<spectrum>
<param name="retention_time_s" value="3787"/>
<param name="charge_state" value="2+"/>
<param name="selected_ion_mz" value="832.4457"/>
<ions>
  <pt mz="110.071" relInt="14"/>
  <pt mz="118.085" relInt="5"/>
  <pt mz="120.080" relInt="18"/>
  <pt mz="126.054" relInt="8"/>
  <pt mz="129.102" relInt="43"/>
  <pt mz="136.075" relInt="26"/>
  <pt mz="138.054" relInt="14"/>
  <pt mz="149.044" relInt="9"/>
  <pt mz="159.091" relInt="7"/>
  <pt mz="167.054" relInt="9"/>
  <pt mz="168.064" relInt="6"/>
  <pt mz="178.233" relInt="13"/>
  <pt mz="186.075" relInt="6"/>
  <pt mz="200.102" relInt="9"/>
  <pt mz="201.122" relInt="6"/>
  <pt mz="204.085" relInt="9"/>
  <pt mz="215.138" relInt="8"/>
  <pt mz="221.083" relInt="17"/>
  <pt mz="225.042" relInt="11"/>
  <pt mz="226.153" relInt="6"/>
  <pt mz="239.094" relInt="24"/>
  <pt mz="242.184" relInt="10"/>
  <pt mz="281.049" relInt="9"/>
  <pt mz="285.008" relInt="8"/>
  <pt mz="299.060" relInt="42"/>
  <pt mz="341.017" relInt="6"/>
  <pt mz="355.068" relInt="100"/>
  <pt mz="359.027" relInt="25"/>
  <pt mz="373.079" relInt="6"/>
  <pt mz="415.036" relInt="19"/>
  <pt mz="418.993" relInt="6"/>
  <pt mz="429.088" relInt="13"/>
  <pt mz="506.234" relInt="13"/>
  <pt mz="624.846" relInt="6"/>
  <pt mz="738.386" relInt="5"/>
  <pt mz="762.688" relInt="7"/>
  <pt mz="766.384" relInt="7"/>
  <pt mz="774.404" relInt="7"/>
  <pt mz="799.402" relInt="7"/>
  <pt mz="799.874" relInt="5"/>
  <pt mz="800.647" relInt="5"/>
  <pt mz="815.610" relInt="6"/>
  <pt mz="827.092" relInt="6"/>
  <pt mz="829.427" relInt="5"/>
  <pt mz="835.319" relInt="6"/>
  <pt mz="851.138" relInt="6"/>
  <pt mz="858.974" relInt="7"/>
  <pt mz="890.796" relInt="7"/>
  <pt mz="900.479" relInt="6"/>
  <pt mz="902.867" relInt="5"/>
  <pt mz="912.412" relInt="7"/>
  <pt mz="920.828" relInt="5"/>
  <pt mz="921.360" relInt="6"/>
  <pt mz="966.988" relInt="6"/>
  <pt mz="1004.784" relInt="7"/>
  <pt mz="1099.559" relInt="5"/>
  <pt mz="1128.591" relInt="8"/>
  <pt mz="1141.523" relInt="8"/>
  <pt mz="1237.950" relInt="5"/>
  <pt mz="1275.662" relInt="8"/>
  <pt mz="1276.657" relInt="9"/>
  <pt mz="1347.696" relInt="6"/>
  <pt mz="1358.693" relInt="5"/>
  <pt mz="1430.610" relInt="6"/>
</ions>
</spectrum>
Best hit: LKM[+15.9949]FGIDRDAIAQAV
Certainty: highly likely, 90%
Mods: oxidation on M3
Formula: C73H122N20O22S
Calculated monoisotopic mass: 1662.8763 Da
Mass error: +0.3 ppm
Explained intensity: 10%
Protein's organism: Homo sapiens
Order taken from the database: L1-K2, G5-I11
What each peak is: 118.09: y1; 1128.59: y11; 1275.66: y12; 242.18: b2; 1276.66: b11; 1347.70: b12; 738.39: b13^2+; 1358.69: y13-CH4SO; 120.08: imm(F)

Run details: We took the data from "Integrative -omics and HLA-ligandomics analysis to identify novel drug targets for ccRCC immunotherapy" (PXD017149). Sample organism: Homo sapiens. Recorded for this sample: material: tumor tissue; clinical group: clear cell renal cell carcinoma; extract: HLA class II peptides (Tü39 and L243 immunoprecipitation). Data were acquired on peptides that had not been treated with a protease. Acquisition details: instrument LTQ Orbitrap, fragmentation HCD.